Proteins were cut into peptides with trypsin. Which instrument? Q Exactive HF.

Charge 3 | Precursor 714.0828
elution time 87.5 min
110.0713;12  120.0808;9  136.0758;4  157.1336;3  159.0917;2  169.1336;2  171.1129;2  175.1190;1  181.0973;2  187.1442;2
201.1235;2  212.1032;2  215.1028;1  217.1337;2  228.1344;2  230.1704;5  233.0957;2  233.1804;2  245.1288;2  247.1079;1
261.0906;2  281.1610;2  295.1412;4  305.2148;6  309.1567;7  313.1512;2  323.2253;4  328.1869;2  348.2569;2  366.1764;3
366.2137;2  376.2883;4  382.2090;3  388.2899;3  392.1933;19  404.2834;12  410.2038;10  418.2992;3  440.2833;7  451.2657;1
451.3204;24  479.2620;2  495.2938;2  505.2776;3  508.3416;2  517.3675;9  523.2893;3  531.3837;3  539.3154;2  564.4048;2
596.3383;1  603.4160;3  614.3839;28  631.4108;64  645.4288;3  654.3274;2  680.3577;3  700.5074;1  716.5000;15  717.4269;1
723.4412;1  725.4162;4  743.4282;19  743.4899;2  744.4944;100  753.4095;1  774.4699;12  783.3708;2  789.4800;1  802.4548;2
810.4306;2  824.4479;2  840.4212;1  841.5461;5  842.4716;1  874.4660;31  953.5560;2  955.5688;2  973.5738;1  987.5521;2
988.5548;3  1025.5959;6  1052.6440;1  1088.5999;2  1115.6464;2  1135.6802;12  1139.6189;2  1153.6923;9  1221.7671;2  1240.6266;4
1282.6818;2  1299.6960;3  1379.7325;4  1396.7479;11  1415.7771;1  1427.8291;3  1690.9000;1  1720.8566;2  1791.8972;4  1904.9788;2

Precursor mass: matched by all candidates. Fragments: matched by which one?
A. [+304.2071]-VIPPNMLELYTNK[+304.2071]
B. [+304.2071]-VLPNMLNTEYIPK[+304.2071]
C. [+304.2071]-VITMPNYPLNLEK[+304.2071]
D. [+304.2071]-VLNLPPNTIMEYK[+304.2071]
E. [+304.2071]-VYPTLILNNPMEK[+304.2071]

Option D. Match counts for b and y ions: 3 for A, 4 for B, 3 for C, 15 for D and 2 for E.

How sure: confident, 99%
Annotated peaks: y1 (451.3204); y2 (614.3839); y3 (743.4282); y4 (874.4660); y5 (987.5521); y6 (1088.5999); y8 (1299.6960); y9 (1396.7479); b1 (404.2834); b2 (517.3675); b3 (631.4108); b4 (744.4944); b5 (841.5461); b7 (1052.6440); b8 (1153.6923); y3-18 (725.4162); y9-17 (1379.7325); b8-18 (1135.6802); a1 (376.2883); a3 (603.4160); a4 (716.5000); int PN (212.1032); int LN (228.1344); int ME-28 (233.0957); int ME (261.0906); int PNT-18 (295.1412); int PPN (309.1567); int PNT (313.1512); int PPNT (410.2038); int PPNTI (523.2893); int PPNTIM (654.3274); immonium Y (136.0758); tag ion (305.2148)